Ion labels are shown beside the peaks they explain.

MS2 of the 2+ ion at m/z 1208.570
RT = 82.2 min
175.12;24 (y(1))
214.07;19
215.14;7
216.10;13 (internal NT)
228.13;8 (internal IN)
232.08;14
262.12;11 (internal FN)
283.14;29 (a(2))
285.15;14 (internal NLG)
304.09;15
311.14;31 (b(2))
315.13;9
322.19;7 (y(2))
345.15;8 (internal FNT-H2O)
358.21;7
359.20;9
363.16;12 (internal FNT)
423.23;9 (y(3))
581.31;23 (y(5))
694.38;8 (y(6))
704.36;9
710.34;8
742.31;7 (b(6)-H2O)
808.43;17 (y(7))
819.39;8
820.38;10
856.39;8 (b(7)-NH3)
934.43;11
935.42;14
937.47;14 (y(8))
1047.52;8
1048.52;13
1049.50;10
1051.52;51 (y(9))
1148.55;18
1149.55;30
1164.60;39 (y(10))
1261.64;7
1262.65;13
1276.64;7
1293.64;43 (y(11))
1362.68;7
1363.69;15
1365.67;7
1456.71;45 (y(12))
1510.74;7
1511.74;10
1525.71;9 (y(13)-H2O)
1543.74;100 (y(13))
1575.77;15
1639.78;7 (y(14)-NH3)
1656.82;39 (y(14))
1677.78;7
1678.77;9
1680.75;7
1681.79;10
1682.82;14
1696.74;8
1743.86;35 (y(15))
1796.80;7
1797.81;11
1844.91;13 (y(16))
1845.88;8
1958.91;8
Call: FYFNTSLSYEINENLGTTFR
Confidence: high
Elemental formula: C111H158N26O35
Calculated mass: 2415.1383 Da
Intensity explained: 61%
Bonds covered: 16 of 19
Neutral mass: 2415.125 Da
Residues whose order the peaks leave open: F1-Y2, F3-N4, G16-T17

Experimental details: Source organism: Maribacter sp. MAR_2009_72. Recorded for this sample: strain: MAR_2009_72 (DSM 29384); material: cells; medium: HaHa_100V with 0.3 g/L casamino acids; treatment: galactose; dose: 2 g/L; time: harvest at OD600 0.25. The proteins had been digested by trypsin. The instrument in this experiment was Q Exactive HF; ions were fragmented by HCD.